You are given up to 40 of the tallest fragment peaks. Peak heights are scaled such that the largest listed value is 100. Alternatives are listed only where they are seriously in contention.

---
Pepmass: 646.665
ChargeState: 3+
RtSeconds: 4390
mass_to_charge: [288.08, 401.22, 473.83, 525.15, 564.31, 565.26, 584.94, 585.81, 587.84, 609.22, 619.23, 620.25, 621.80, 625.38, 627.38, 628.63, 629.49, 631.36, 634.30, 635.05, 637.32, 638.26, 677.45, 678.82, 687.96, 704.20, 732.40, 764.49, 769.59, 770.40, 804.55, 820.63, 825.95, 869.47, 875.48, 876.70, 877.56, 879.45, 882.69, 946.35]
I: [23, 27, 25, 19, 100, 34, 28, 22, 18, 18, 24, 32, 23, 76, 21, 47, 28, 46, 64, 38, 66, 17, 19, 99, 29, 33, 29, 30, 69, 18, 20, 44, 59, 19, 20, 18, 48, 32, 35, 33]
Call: TGSEATQEAALDSLYLLR
Match probability: 0.99
PTMs: none
Molecular formula: C83H136N22O31
Order not shown by the fragments: T1-A9
Explained peaks: 288.08 y2, 401.22 y3, 473.83 b10++, 564.31 y4, 565.26 y4 13C, 587.84 b12++, 631.36 b13++, 677.45 y5, 678.82 b14-H2O++, 687.96 b14++, 764.49 y6, 769.59 b15++, 825.95 b16++, 875.48 b9, 879.45 y7, 882.69 b17++, 946.35 b10

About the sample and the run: Digestion of the proteins employed trypsin. Fragmented by CID. Expect fragment mass errors of up to 0.5 m/z.